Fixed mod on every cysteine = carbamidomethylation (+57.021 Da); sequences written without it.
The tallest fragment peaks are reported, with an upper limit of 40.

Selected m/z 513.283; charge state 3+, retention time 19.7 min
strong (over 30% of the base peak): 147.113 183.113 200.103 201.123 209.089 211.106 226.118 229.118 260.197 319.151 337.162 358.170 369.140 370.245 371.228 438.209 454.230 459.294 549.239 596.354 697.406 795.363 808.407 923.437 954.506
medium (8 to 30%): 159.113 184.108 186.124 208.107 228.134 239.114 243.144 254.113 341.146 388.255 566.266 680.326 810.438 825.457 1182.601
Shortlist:
- LNKDLEQTHAQIK, 99%
Modified residues: none
Formula: C66H112N20O22
Theoretical neutral mass: 1536.8260 Da
Explained intensity: 45%
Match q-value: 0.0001
Protein: Septin spn4 (MMYC01_207861, A0A175VQ88)
Position in protein: 353-365
Measured neutral mass: 1536.827 Da
What each peak is:
y1 147.11
b2-NH3 211.11
b2 228.13
y2 260.20
int HAQ 337.16
int NKD 358.17
y3-H2O 370.25
y3-NH3 371.23
y3 388.26
int QTHA 438.21
b4-NH3 454.23
y4 459.29
y5 596.35
y6 697.41
y7 825.46
y8 954.51
y10 1182.60

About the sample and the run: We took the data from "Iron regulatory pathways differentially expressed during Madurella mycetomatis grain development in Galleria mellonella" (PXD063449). The sample was prepared from Madurella mycetomatis. Sample conditions: strain: MM55; material: mycelia; treatment: iron limitation; time: 7 days; medium: iron-deplete yeast nitrogen base with glucose and glutamine, pH 6.5; extract: SDS lysate, FASP tryptic digest. Digested with trypsin. Peptides were fragmented with HCD and the spectra were recorded on Q Exactive.